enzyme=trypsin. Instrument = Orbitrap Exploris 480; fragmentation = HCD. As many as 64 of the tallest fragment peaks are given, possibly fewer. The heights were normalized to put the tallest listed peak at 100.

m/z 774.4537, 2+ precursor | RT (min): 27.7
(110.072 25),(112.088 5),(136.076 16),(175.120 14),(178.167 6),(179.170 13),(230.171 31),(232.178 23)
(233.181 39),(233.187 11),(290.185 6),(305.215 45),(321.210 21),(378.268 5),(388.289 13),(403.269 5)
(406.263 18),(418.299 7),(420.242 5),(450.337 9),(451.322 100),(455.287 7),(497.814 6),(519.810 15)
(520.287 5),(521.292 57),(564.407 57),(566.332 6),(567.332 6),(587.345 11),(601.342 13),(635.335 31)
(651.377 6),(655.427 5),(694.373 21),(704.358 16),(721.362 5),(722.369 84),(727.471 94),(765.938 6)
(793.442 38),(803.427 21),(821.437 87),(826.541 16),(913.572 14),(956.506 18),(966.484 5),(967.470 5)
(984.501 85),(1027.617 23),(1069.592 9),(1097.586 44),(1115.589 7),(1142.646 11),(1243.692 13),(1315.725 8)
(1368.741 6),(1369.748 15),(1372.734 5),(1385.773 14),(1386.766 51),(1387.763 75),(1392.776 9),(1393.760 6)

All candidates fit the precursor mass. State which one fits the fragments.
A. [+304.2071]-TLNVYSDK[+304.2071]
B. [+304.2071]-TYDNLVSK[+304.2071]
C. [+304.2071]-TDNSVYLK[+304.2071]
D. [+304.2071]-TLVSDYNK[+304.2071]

[+304.2071]-TDNSVYLK[+304.2071] (C).

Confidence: 0.99
Peak assignments: {"imm Y": 136.076, "tag ion": 305.215, "a1": 378.268, "b1": 406.263, "y1": 451.322, "b2": 521.292, "y2": 564.407, "b3": 635.335, "a4": 694.373, "b4-H2O": 704.358, "b4": 722.369, "y3": 727.471, "precursor-NH3++": 765.938, "a5": 793.442, "b5-H2O": 803.427, "b5": 821.437, "y4": 826.541, "y5": 913.572, "a6": 956.506, "b6-H2O": 966.484, "b6-NH3": 967.470, "b6": 984.501, "y6": 1027.617, "a7": 1069.592, "b7": 1097.586, "y7": 1142.646}